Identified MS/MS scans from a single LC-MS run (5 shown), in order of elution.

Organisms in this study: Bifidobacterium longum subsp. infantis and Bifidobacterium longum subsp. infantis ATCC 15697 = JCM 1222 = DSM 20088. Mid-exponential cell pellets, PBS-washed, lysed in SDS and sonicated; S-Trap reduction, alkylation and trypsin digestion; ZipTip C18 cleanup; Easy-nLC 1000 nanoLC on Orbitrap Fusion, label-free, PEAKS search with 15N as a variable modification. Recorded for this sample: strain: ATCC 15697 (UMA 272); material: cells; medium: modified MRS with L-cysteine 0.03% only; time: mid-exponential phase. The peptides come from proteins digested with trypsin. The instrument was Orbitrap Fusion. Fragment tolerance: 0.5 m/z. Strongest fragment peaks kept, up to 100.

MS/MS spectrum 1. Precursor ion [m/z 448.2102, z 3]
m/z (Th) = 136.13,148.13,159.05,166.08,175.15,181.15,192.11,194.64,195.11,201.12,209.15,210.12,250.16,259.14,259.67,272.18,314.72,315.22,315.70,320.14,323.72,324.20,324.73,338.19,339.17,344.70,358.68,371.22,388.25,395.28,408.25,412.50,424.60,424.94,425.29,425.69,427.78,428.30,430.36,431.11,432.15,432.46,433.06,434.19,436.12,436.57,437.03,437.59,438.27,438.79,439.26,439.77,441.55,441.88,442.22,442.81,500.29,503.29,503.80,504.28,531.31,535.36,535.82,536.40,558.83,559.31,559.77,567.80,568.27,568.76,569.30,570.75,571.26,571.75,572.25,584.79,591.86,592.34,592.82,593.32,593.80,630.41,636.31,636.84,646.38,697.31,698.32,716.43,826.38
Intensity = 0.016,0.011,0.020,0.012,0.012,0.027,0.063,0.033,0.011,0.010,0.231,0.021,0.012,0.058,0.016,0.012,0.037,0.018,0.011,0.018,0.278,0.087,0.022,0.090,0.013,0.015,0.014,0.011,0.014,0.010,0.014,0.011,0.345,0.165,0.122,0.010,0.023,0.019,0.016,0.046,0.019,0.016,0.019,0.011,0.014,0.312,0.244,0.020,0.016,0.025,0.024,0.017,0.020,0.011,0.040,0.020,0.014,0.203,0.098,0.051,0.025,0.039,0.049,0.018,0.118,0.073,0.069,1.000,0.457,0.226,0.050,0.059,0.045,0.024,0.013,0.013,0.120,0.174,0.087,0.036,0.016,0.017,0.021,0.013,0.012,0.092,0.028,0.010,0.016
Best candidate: AHEIMDEEGRR
Probability: 99%
Explained peaks: 567.80 -> y9++, 424.60 -> y10+++, 323.72 -> y5++, 209.15 -> b2, 503.29 -> y8++, 558.83 -> y9-H2O++, 697.31 -> b6, 338.19 -> b3, 259.14 -> y4++, 194.64 -> y3++, 698.32 -> b6 13C, 181.15 -> a2, 636.31 -> y10++

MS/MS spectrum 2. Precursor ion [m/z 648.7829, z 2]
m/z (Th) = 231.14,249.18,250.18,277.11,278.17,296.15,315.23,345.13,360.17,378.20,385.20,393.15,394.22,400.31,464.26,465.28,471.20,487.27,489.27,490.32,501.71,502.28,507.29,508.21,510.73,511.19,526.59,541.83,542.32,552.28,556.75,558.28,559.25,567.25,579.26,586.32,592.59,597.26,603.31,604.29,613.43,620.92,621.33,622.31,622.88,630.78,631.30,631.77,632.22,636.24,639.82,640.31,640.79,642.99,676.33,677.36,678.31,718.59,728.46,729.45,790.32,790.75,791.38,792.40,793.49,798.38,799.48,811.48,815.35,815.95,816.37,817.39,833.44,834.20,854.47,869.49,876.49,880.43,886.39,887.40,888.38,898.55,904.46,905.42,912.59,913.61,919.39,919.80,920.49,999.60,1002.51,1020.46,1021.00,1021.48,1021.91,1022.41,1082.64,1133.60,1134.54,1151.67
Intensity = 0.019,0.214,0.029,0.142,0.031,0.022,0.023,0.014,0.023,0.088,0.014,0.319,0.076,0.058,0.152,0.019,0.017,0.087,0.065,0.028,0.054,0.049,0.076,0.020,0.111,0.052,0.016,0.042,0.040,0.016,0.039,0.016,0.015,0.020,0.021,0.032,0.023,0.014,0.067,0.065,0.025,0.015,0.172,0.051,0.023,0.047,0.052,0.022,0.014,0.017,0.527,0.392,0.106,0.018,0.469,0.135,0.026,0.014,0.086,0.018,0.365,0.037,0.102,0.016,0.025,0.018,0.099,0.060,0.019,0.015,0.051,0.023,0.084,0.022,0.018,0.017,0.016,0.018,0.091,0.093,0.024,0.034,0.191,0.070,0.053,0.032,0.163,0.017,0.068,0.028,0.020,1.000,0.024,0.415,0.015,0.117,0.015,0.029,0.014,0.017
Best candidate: YLTENPDAPC[+45.9877]K
Probability: 90%
Explained peaks: 1020.46 -> y9, 639.82 -> parent-H2O++, 676.33 -> y6, 790.32 -> y7, 393.15 -> y3, 249.18 -> a2, 904.46 -> b8, 621.33 -> b5, 919.39 -> y8, 464.26 -> y4, 277.11 -> b2, 677.36 -> y6 13C, 510.73 -> y9++, 887.40 -> b8-NH3, 886.39 -> b8-H2O, 378.20 -> b3, 833.44 -> b7, 394.22 -> y3 13C, 507.29 -> b4, 905.42 -> b8 13C, 603.31 -> b5-H2O, 489.27 -> b4-H2O, 816.37 -> b7-NH3, 622.31 -> b5 13C, 490.32 -> b4-H2O 13C, 888.38 -> b8-NH3 13C, 817.39 -> b7-NH3 13C, 360.17 -> b3-H2O, 296.15 -> y2, 579.26 -> y5, 508.21 -> b4 13C, 1002.51 -> y9-H2O, 465.28 -> y4 13C

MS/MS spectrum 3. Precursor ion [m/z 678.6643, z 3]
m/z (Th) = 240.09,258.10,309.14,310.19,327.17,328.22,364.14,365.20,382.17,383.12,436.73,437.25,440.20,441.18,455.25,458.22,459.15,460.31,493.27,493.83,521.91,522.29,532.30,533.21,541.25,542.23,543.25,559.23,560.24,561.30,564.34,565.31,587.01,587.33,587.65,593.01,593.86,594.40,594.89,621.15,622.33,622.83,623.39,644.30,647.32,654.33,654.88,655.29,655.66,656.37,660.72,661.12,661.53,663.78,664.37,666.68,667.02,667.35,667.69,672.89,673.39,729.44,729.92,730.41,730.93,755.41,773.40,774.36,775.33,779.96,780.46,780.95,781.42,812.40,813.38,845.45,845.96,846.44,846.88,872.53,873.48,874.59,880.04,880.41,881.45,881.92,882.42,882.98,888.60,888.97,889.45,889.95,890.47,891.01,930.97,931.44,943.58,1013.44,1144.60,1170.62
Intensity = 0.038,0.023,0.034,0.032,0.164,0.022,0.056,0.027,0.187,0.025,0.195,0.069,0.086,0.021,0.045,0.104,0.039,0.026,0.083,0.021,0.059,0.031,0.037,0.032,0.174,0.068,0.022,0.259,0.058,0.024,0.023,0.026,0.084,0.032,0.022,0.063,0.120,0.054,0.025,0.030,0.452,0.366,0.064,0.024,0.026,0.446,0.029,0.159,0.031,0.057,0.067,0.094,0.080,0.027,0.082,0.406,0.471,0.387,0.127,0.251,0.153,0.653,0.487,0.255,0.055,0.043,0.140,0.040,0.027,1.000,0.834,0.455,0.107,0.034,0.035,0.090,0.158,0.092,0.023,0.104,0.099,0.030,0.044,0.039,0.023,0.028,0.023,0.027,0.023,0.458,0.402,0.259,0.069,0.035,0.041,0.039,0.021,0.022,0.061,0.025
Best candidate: EQSMTITGGSGLPKDEIDR
Probability: 99%
Explained peaks: 779.96 -> y15++, 729.44 -> y14++, 888.97 -> y17++, 622.33 -> y12++, 559.23 -> b5-H2O, 436.73 -> y7++, 327.17 -> b3-H2O, 773.40 -> b7-H2O, 593.86 -> y11++, 872.53 -> y7, 458.22 -> b4-H2O, 845.45 -> y16++, 493.27 -> y8++, 521.91 -> y9++, 240.09 -> b2-H2O, 532.30 -> y4, 647.32 -> y5, 565.31 -> y10++, 258.10 -> b2

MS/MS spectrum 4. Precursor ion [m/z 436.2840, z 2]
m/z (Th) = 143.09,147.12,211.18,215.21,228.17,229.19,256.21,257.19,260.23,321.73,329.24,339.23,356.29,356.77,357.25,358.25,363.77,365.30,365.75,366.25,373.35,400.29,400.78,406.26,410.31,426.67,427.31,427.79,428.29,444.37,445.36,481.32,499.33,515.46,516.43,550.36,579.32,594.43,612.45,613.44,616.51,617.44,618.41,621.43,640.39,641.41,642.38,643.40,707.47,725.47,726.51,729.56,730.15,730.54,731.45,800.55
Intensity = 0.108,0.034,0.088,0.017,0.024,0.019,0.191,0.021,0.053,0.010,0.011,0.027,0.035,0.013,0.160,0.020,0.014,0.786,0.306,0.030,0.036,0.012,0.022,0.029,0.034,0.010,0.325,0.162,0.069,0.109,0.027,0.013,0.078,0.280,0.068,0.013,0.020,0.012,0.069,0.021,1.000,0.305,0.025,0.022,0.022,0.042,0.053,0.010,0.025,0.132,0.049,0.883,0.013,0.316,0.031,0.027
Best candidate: AAITAALIK
Probability: 99%
Explained peaks: 616.51 -> y6, 729.56 -> y7, 365.30 -> y7++, 427.31 -> parent-H2O++, 617.44 -> y6 13C, 515.46 -> y5, 256.21 -> b3, 357.25 -> b4, 725.47 -> b8, 444.37 -> y4, 143.09 -> b2, 499.33 -> b6, 612.45 -> b7, 516.43 -> y5 13C, 260.23 -> y2, 726.51 -> b8 13C, 373.35 -> y3, 410.31 -> b5-H2O, 147.12 -> y1, 445.36 -> y4 13C, 800.55 -> y8, 339.23 -> b4-H2O, 707.47 -> b8-H2O, 228.17 -> a3, 400.78 -> y8++, 613.44 -> b7 13C, 358.25 -> b4 13C, 481.32 -> b6-H2O, 594.43 -> b7-H2O

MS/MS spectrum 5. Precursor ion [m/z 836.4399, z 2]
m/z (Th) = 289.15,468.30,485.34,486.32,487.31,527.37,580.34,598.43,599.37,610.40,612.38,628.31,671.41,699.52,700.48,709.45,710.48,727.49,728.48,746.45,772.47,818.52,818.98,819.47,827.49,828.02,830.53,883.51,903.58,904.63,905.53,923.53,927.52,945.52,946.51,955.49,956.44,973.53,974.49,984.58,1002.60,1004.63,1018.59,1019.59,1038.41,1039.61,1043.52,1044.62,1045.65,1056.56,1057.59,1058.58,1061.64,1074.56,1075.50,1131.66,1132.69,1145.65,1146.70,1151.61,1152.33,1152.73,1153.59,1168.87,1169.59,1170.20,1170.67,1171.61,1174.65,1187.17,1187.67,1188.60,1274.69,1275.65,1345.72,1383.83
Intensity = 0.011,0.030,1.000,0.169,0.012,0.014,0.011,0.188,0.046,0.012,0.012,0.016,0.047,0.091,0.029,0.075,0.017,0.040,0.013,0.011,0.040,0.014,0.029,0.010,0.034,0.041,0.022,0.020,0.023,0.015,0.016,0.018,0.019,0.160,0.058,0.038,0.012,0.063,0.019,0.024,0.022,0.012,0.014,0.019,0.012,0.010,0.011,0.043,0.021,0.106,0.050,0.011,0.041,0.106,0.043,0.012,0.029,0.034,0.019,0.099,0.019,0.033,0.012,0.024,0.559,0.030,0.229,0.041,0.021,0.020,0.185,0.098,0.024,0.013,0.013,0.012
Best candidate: AALAAETVDMTLPVNR
Probability: 99%
Explained peaks: 485.34 -> y4, 1169.59 -> b12-H2O, 598.43 -> y5, 1187.67 -> b12, 486.32 -> y4 13C, 945.52 -> y8, 1074.56 -> b11, 1056.56 -> b11-H2O, 1188.60 -> b12 13C, 699.52 -> y6, 709.45 -> b8-H2O, 973.53 -> b10, 946.51 -> y8 13C, 1057.59 -> b11-H2O 13C, 599.37 -> y5 13C, 1044.62 -> y9, 1075.50 -> b11 13C, 727.49 -> b8, 955.49 -> b10-H2O, 827.49 -> parent-H2O++, 1145.65 -> y10, 468.30 -> y4-NH3, 700.48 -> y6 13C, 1274.69 -> y11, 830.53 -> y7, 1045.65 -> y9 13C, 1146.70 -> y10 13C, 974.49 -> b10 13C, 710.48 -> b8-H2O 13C, 1275.65 -> y11 13C, 728.48 -> b8 13C, 956.44 -> b10-H2O 13C